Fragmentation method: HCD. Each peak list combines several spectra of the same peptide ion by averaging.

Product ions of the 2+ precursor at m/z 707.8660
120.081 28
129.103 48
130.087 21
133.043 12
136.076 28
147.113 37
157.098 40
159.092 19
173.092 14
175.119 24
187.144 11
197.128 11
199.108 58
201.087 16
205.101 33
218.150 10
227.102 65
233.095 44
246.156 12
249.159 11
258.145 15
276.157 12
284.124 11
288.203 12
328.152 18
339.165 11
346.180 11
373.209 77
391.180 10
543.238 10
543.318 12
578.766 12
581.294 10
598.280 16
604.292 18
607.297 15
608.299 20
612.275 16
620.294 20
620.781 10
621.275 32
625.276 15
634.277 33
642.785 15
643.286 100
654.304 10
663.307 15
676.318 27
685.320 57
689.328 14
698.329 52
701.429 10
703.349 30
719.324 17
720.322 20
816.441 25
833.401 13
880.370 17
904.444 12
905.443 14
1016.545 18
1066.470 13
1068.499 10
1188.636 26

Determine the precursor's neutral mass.
Neutral mass = 2 × (m/z − 1.00728) = 1413.717 Da.

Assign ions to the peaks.
y1-H2O at 129.103, y1-NH3 at 130.087, imm C(cam) at 133.043, y1 at 147.113, a2 at 199.108, b2 at 227.102, y2-H2O at 258.145, y2 at 276.157, b3 at 328.152, y3 at 373.209, y5 at 543.318, b6-H2O at 581.294, y6 at 703.349, y7 at 816.441, y9 at 1016.545, y11 at 1188.636

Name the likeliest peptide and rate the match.
1. PETASLIC(cam)GLPEK 0.99

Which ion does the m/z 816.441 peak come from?
m/z 816.441, ion y7, the last 7 residues (ICGLPEK), charge 1+.

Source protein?
1,4-alpha-glucan branching enzyme GlgB (glgB, P07762), residues 214 to 226.